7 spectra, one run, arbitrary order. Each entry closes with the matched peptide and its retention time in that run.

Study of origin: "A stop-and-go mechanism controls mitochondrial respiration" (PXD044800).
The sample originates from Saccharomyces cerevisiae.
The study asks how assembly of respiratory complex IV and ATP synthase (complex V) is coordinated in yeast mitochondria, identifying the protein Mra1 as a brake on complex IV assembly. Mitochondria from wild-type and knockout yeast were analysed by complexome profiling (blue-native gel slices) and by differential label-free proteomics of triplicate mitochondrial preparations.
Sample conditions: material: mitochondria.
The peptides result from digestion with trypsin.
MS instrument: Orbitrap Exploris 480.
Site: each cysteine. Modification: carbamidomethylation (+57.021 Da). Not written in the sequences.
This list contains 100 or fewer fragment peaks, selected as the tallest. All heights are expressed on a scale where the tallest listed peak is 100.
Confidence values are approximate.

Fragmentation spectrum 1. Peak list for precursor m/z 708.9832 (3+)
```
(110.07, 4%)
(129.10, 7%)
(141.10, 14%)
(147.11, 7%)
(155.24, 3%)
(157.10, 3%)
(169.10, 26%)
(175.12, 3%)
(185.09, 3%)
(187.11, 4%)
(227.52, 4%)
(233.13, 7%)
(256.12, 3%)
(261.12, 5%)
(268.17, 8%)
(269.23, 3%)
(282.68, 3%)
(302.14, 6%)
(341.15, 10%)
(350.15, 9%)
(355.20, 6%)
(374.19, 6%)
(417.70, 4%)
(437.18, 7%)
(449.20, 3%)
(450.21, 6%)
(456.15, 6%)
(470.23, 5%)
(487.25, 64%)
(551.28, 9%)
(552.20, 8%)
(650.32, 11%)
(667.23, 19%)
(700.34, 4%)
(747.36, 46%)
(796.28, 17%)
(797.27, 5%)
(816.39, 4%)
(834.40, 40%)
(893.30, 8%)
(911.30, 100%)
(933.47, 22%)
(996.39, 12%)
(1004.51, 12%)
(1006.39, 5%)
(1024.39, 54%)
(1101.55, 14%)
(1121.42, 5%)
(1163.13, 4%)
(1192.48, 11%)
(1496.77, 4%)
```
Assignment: [Gln->pyro-Glu]-QTHSDDEDLPAVSPYPNEK
Chance of being right: 0.99
Explained peaks:
911.30 b8+
487.25 y4+
1024.39 b9+
747.36 y6+
834.40 y7+
169.10 int(PA)
933.47 y8+
667.23 b6+
796.28 b7+
1101.55 y10+
141.10 int(PA-CO)
996.39 a9+
1004.51 y9+
650.32 y5+
1192.48 b11+
341.15 int(PNE)
350.15 b3+
551.28 y10++
893.30 b8-H2O+
268.17 int(PAV)
552.20 b5+
437.18 b4+
147.11 y1+
233.13 int(PY-CO)
129.10 y1-H2O+
355.20 int(PAVS)
456.15 b8++
374.19 y6++
261.12 int(PY)
470.23 y4-NH3+
1006.39 b9-H2O+
187.11 int(VS)
417.70 y7++
816.39 y7-H2O+
110.07 H immonium
185.09 a2+
Eluted at 85.4 min

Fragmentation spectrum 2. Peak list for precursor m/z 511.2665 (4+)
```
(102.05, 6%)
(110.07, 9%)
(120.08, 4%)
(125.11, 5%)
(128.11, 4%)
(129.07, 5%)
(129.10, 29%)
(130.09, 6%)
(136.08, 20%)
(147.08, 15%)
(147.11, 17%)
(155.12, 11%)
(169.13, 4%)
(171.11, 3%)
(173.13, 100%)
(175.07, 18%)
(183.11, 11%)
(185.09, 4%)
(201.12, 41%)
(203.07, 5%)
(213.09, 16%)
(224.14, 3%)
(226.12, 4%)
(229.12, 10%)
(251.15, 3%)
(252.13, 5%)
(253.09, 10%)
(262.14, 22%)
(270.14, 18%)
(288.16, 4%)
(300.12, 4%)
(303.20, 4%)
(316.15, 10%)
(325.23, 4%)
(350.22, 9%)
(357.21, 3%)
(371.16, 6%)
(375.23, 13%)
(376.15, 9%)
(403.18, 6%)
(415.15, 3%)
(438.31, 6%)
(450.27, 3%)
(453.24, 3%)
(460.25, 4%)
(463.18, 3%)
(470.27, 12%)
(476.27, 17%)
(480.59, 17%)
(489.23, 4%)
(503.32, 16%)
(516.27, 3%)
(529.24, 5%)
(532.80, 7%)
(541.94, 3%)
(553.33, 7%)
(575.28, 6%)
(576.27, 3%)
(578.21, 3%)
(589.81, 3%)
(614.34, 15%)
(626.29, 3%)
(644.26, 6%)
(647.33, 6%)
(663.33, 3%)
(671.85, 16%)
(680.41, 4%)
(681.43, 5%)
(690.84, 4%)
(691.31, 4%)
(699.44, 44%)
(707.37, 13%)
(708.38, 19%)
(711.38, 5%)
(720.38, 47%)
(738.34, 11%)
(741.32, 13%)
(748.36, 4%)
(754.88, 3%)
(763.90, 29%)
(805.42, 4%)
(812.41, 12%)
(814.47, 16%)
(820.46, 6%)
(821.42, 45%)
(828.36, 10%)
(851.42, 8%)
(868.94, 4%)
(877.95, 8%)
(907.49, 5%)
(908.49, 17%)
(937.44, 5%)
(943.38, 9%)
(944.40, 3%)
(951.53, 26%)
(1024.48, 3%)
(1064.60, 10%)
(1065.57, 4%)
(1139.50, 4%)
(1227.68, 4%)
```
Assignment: LSSLDSPDYLHDPVKIDK
Chance of being right: 0.99
Explained peaks:
173.13 a2+
720.38 y12++
821.42 y14++
699.44 y6+
201.12 b2+
129.10 y1-H2O+
763.90 y13++
951.53 y8+
262.14 y2+
136.08 Y immonium
270.14 b3-H2O+
175.07 int(SS)
147.11 y1+
480.59 y12+++
476.27 y8++
503.32 y4+
213.09 int(PD)
671.85 y11++
814.47 y7+
147.08 int(SS-CO)
614.34 y10++
741.32 int(PDYLHD)
375.23 y3+
812.41 y14-H2O++
183.11 b2-H2O+
316.15 int(SLD)
229.12 int(LD)
1064.60 y9+
253.09 int(HD)
350.22 y6++
110.07 H immonium
376.15 int(PDY)
877.95 y15++
553.33 int(PVKID)
532.80 y9++
438.31 int(PVKI)
130.09 y1-NH3+
403.18 int(SSLD)
203.07 int(DS)
529.24 int(DYLH)
681.43 y6-H2O+
711.38 y12-H2O++
868.94 y15-H2O++
325.23 int(PVK)
489.23 int(PDYL)
1227.68 y10+
288.16 b3+
185.09 int(SP)
300.12 int(DSP)
357.21 y3-H2O+
415.15 int(DSPD)
516.27 b5+
754.88 y13-H2O++
251.15 int(LH)
463.18 int(SPDY)
626.29 int(PDYLH)
Eluted at 94.3 min

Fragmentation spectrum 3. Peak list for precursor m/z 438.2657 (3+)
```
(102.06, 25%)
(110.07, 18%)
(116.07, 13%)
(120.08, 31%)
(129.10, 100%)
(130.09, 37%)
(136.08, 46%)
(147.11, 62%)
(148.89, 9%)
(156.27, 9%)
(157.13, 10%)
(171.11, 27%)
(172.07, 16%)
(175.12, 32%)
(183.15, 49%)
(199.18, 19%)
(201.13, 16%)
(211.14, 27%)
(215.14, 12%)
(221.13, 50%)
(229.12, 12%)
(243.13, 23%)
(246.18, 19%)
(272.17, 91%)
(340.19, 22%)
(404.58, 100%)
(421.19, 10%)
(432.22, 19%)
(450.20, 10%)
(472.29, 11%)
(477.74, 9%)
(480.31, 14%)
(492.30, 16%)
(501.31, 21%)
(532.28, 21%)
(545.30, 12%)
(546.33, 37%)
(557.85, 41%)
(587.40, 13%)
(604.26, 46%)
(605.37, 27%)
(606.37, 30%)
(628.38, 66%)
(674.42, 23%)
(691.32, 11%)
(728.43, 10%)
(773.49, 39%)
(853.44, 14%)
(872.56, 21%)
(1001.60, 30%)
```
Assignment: TPIEVVKNSVVK
Chance of being right: 0.99
Explained peaks:
129.10 y1-H2O+
404.58 y11+++
147.11 y1+
557.85 y10++
773.49 y7+
546.33 y5+
130.09 y1-NH3+
606.37 y11++
1001.60 y9+
171.11 a2+
102.06 E immonium
674.42 y6+
340.19 int(PIE)
501.31 y9++
872.56 y8+
246.18 y2+
492.30 y9-H2O++
Eluted at 79.1 min

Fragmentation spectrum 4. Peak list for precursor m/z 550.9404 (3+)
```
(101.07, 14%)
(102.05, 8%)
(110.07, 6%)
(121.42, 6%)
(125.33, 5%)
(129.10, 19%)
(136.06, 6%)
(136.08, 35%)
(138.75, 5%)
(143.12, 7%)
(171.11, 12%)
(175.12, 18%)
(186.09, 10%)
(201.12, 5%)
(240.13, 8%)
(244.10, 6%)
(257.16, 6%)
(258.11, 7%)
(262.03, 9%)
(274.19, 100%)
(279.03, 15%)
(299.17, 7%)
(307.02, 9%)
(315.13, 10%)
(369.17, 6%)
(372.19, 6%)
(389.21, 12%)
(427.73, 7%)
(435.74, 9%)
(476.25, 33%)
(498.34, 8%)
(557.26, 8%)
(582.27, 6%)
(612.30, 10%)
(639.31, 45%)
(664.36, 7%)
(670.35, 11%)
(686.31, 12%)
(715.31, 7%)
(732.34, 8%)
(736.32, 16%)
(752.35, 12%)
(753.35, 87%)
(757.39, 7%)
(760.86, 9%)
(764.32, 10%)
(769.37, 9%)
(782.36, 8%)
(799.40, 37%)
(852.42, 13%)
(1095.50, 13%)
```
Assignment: LGQEKNEVNYSDVR
Chance of being right: 0.99
Explained peaks:
274.19 y2+
753.35 y6+
639.31 y5+
799.40 b7+
136.08 Y immonium
476.25 y4+
175.12 y1+
736.32 y6-NH3+
101.07 Q immonium
1095.50 y9+
852.42 y7+
171.11 b2+
389.21 y3+
670.35 b6+
186.09 int(GQ)
315.13 int(GQE)
612.30 y10++
769.37 y13++
760.86 y13-NH3++
782.36 b7-NH3+
102.05 E immonium
732.34 y12-NH3++
143.12 a2+
258.11 int(QE)
299.17 b3+
257.16 y2-NH3+
372.19 y3-NH3+
Eluted at 57.3 min

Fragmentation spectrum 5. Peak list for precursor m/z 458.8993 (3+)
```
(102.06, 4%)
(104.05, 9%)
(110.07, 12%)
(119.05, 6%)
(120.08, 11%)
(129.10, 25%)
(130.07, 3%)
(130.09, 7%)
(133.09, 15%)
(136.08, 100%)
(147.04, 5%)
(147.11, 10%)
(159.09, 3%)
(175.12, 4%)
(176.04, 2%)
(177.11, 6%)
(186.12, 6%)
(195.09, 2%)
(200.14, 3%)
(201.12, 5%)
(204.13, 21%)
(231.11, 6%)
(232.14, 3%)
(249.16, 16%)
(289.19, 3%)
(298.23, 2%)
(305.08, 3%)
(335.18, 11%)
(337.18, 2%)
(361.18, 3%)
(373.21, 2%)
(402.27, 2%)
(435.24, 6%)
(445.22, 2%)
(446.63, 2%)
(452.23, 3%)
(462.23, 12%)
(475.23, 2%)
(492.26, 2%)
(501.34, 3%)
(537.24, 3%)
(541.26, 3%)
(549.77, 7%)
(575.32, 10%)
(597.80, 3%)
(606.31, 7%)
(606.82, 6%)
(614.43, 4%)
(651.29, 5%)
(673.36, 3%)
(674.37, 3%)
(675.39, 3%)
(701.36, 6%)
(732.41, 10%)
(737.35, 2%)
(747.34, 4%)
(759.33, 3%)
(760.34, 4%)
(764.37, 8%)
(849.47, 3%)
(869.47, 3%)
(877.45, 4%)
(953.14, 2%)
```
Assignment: YLDNHGLNIMGK
Chance of being right: 0.99
Explained peaks:
136.08 Y immonium
129.10 y1-H2O+
204.13 y2+
249.16 a2+
110.07 H immonium
335.18 y3+
147.11 y1+
732.41 y7+
104.05 M immonium
606.31 y11++
130.09 y1-NH3+
549.77 y10++
435.24 y8++
186.12 y2-H2O+
541.26 y10-NH3++
675.39 y6+
597.80 y11-NH3++
869.47 y8+
492.26 y9++
195.09 int(HG)
Eluted at 86.5 min

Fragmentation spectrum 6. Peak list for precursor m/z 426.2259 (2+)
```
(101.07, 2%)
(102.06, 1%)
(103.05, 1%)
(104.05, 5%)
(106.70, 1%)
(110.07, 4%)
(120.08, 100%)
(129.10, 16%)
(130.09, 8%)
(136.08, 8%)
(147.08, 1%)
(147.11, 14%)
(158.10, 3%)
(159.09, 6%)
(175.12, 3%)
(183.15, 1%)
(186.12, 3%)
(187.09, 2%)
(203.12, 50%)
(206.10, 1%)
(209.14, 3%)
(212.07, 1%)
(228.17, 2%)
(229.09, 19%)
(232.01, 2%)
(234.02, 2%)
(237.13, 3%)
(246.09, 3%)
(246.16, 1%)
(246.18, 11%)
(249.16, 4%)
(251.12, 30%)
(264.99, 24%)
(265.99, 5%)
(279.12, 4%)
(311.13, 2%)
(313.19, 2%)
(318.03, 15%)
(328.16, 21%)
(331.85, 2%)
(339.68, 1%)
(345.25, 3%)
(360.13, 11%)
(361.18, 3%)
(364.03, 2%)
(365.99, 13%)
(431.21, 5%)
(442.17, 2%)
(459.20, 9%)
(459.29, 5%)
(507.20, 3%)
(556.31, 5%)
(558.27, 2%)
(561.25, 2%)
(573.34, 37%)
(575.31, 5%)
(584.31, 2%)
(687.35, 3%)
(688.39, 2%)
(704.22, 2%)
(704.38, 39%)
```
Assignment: FMNNVVK
Chance of being right: 0.99
Explained peaks:
120.08 F immonium
704.38 y6+
573.34 y5+
251.12 a2+
328.16 int(NNV)
229.09 int(NN)
129.10 y1-H2O+
147.11 y1+
246.18 y2+
360.13 int(MNN)
459.20 int(MNNV)
130.09 y1-NH3+
556.31 y5-NH3+
104.05 M immonium
459.29 y4+
279.12 b2+
246.09 int(MN)
345.25 y3+
507.20 b4+
687.35 y6-NH3+
228.17 y2-H2O+
313.19 int(NVV)
Eluted at 59.8 min

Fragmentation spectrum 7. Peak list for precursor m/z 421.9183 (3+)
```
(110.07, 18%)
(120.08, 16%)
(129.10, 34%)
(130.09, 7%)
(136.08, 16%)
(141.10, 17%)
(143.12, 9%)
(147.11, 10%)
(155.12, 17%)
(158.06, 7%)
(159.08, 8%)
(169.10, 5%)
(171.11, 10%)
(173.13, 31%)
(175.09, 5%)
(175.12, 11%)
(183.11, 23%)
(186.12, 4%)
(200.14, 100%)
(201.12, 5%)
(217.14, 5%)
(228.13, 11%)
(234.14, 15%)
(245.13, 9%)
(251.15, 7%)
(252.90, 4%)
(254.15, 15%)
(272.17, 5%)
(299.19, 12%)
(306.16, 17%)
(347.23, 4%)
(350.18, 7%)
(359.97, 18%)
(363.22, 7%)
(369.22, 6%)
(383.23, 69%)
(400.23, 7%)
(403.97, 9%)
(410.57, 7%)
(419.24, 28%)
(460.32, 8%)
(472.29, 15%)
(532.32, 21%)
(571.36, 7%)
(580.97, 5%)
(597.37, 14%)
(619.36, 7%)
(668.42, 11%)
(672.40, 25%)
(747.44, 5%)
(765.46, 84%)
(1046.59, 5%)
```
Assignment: NIASIPAHLISK
Chance of being right: 0.99
Explained peaks:
200.14 a2+
765.46 y7+
383.23 y7++
129.10 y1-H2O+
173.13 int(SI-CO)
419.24 int(IPAH)
183.11 int(SI-H2O)
532.32 int(PAHLI)
110.07 H immonium
141.10 int(PA-CO)
306.16 int(PAH)
234.14 y2+
597.37 y5+
299.19 y5++
228.13 b2+
147.11 y1+
159.08 int(AS)
460.32 y4+
619.36 int(PAHLIS)
251.15 int(HL)
130.09 y1-NH3+
169.10 int(PA)
201.12 int(SI)
347.23 y3+
Eluted at 91.5 min